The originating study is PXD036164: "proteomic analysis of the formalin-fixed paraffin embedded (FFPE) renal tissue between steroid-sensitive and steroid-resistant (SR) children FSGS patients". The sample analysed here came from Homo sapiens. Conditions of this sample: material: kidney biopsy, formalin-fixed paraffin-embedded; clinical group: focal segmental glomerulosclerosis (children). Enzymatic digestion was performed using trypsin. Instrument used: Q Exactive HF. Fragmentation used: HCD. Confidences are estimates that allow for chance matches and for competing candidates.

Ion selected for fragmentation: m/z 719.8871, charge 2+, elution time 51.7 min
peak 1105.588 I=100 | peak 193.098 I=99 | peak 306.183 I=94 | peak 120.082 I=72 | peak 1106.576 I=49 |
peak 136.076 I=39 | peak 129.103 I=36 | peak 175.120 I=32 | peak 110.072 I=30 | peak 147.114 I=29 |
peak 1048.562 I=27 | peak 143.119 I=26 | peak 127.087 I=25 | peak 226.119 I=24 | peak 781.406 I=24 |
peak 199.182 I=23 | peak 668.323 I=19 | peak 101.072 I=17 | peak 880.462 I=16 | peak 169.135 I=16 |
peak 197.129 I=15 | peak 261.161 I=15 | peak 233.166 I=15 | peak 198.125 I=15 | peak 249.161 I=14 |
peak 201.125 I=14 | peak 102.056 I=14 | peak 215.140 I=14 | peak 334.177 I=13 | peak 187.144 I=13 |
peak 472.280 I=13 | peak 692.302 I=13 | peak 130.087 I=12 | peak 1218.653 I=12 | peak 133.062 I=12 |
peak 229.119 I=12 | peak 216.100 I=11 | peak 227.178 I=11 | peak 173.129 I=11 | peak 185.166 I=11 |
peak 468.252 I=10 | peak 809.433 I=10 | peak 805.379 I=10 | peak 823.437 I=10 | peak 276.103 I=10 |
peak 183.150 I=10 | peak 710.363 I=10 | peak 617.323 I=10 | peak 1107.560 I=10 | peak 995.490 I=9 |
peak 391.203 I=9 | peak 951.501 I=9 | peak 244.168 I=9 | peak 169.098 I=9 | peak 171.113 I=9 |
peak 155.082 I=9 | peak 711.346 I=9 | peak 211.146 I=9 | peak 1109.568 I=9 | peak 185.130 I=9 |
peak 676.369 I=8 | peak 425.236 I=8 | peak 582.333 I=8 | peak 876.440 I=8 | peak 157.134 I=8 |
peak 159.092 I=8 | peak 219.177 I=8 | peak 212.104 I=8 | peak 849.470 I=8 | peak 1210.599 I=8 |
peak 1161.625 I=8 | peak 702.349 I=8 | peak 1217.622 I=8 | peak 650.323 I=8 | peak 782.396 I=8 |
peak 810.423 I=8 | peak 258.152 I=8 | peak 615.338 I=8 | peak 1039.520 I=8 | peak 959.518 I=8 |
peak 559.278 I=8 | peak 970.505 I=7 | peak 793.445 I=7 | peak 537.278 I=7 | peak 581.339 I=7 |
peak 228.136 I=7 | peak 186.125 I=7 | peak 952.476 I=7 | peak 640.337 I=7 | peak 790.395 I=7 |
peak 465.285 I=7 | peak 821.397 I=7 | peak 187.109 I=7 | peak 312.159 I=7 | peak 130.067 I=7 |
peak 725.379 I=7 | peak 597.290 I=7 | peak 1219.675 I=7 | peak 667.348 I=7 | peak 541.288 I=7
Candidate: [+57.0215]-YLGPAVLMQAYR (confidence 0.75)
Observed mass: 1437.760 Da
Fragment matches:
y10 1105.588
a1 193.098
a2 306.183
immonium Y 136.076
y1 175.120
y9 1048.562
internal GPA 226.119
y6 781.406
y5 668.323
immonium Q 101.072
y7 880.462
b2 334.177
y11 1218.653
b3 391.203
y8 951.501
b5 559.278
y4 537.278
b6-H2O 640.337